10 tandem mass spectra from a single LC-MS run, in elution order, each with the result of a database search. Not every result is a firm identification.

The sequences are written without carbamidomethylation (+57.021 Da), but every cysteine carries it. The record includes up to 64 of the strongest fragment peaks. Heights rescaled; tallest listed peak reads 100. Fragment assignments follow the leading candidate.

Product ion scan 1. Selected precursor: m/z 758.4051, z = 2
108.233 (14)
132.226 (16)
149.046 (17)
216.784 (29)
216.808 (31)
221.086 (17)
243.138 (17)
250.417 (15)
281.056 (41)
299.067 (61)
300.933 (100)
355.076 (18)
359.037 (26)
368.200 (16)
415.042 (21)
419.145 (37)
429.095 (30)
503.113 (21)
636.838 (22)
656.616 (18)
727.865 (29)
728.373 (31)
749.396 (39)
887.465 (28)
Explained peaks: nothing assigned
Candidate: none found

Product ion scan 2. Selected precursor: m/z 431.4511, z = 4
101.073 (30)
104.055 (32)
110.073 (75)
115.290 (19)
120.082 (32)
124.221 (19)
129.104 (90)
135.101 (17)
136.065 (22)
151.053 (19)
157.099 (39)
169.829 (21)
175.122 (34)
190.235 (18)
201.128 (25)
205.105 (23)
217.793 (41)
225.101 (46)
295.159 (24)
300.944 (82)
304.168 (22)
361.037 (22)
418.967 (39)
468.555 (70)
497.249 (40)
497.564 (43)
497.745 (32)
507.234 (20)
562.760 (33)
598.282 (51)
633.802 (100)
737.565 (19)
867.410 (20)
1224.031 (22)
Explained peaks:
imm(M) 104.055
imm(H) 110.073
y1 175.122
a2 205.105
y4^2 295.159
y2 304.168
y12^3 468.555
y8^2 497.249
y13^3 497.564
y9^2 562.760
y10^2 598.282
y11^2 633.802
Candidate: TMSHAAMSTTDREER (confidence 98%)
Monoisotopic mass: 1721.7461 Da
Cleavages seen: 9 of 14
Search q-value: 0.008
Stretches of unproven order: T1-M2, S8-D11, R12-E13

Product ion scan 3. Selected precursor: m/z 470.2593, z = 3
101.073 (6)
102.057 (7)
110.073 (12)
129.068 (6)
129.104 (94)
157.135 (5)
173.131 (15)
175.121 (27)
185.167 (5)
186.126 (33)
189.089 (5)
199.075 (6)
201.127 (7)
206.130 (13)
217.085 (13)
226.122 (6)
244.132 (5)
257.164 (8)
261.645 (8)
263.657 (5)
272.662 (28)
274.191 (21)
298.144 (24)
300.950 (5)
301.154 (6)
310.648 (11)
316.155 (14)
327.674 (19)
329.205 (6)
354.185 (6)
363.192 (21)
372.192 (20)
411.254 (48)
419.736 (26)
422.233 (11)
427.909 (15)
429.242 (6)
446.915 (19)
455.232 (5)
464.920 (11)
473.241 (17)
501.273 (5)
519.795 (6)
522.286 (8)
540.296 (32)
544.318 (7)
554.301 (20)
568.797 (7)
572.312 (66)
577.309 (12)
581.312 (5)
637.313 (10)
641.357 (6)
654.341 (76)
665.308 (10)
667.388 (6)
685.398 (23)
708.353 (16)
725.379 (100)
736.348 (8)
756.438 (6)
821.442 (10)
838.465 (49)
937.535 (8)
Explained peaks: nothing assigned
Candidate: not identified

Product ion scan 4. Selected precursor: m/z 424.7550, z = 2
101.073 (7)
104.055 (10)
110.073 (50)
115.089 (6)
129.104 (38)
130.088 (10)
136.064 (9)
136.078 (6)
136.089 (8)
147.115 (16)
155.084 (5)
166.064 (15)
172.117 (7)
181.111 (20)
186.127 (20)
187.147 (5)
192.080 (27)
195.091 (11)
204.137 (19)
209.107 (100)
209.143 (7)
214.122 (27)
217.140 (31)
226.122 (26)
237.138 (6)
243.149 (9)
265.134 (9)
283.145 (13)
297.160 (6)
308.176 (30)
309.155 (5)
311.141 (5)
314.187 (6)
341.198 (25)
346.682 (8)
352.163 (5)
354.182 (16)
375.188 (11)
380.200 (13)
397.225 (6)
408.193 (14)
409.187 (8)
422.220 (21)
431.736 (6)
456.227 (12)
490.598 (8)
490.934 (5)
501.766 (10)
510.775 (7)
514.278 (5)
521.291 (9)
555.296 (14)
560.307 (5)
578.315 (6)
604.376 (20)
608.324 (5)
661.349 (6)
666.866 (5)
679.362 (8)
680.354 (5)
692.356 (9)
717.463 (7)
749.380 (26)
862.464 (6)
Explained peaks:
imm(M) 104.055
y1-NH3 130.088
y1 147.115
a2 217.140
y5 604.376
y6 717.463
Candidate: MITKLDK (confidence 55%) / other (confidence 45%)

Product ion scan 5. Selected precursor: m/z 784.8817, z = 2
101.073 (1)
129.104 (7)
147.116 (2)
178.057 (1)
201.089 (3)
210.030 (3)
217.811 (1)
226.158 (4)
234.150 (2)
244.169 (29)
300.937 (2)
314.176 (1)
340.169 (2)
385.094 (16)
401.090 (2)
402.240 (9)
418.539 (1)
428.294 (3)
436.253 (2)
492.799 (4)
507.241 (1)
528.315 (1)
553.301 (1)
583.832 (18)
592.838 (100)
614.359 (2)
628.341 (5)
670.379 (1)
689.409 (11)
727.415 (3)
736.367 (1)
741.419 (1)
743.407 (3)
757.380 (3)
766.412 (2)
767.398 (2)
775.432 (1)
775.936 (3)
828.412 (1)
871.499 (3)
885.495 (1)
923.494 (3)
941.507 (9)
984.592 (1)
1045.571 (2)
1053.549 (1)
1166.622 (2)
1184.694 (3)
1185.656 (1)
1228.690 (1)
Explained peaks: nothing assigned
Candidate: none found

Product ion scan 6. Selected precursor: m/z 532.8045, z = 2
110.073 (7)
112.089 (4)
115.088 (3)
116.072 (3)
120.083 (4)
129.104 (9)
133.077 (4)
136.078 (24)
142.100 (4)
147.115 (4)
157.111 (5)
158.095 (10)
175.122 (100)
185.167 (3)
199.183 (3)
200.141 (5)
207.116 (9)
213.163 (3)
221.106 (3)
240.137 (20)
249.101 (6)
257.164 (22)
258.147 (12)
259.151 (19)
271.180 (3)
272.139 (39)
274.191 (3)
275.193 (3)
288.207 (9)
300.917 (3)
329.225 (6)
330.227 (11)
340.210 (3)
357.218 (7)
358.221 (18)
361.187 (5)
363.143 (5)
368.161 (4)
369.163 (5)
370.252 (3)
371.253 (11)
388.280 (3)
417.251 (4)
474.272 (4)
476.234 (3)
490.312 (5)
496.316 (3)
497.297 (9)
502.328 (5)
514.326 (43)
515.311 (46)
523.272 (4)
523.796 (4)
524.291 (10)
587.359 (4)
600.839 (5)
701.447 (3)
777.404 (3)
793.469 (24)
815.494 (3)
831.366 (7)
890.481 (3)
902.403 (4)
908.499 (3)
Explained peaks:
imm(R-NH3) 112.089
imm(Y) 136.078
y1-H2O 157.111
y1-NH3 158.095
y1 175.122
b2-H2O 240.137
b2 258.147
y2-NH3 271.180
y2 288.207
precursor-H2O^2 523.796
precursor-NH3^2 524.291
y4 587.359
b6 777.404
b7 890.481
Candidate: EKGYWILR (confidence 30%) / other (confidence 70%)

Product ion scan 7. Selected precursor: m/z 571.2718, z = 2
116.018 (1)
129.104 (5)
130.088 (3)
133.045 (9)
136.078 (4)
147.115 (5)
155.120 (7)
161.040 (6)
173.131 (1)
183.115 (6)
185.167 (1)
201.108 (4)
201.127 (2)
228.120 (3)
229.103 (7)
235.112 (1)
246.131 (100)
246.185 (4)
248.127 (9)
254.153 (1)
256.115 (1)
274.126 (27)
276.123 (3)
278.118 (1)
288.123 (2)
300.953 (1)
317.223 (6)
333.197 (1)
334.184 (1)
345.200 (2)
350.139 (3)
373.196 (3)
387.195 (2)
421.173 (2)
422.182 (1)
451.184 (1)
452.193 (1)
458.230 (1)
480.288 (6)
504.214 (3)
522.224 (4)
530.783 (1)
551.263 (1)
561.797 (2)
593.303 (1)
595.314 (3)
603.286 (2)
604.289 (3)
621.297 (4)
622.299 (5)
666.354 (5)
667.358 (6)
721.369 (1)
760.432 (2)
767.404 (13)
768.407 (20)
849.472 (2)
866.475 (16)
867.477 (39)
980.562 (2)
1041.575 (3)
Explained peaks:
y1-H2O 129.104
y1-NH3 130.088
imm(Y) 136.078
y1 147.115
b3 350.139
b4 421.173
y5 551.263
y6-H2O 604.289
y6 622.299
y7 721.369
Candidate: YDAAVAMGESK (confidence 75%) / other (confidence 25%)
Apparently also in the isolation window: CIVTADYAVK, charge 2, m/z 570.30; its peaks: y2 246.185, b2 274.126, y3 317.223, b3 373.196, y4 480.288, y5 595.314, y6 666.354, y7 767.404, y8 866.475

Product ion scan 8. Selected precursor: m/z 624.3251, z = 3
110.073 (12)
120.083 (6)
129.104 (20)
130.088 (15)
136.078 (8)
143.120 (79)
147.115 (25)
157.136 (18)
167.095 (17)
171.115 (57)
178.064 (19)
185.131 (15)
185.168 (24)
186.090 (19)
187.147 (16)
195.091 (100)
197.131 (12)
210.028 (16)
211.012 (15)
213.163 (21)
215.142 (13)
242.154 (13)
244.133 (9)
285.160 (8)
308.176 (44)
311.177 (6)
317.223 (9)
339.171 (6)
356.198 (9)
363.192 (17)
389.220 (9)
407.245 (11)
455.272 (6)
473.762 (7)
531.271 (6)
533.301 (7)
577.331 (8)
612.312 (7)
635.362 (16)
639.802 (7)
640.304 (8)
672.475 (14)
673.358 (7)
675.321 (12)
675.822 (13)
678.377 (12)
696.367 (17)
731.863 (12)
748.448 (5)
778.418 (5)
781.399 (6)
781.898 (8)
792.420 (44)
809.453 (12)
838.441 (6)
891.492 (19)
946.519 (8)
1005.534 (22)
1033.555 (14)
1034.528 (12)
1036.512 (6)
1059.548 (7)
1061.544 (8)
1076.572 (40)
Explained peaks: nothing assigned
Candidate: unassigned

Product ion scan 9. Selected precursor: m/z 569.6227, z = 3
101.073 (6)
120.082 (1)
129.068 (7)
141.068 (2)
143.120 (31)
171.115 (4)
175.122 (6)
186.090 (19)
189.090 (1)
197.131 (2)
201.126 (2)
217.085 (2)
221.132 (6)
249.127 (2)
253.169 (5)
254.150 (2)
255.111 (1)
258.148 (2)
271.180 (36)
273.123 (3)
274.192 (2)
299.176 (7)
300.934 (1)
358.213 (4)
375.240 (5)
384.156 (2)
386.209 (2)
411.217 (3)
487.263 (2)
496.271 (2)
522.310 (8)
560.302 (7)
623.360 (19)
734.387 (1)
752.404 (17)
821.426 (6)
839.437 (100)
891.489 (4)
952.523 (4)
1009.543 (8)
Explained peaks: nothing assigned
Candidate: MDLLSDEEQTEIRK (confidence 40%) / other (confidence 60%)

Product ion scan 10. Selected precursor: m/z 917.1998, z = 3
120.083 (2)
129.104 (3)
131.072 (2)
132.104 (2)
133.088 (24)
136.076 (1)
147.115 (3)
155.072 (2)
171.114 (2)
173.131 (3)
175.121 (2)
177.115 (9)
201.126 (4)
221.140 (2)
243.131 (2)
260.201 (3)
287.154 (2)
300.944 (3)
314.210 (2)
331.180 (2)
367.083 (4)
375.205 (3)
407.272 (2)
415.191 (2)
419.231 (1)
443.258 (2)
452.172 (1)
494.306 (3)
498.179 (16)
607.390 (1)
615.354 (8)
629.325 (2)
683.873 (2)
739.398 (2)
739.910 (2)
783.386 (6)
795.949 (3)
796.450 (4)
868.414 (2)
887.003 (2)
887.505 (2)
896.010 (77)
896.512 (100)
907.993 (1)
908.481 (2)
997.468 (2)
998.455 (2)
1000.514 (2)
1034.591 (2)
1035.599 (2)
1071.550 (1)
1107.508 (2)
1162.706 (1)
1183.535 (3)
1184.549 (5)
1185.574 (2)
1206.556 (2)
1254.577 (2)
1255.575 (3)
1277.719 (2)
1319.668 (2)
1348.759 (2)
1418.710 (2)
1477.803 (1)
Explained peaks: nothing assigned
Candidate: unknown

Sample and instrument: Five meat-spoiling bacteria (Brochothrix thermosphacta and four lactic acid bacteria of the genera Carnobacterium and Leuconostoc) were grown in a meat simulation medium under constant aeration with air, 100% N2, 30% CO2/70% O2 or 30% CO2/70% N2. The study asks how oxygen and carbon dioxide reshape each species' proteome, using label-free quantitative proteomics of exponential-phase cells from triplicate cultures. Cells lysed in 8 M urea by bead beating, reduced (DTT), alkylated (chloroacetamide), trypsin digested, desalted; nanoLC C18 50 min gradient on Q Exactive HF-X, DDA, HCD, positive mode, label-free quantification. Sample details: material: bacterial cells; medium: meat simulation medium; time: exponential growth phase. The peptides result from digestion with trypsin. MS2 spectra: HCD, acquired on Q Exactive HF-X.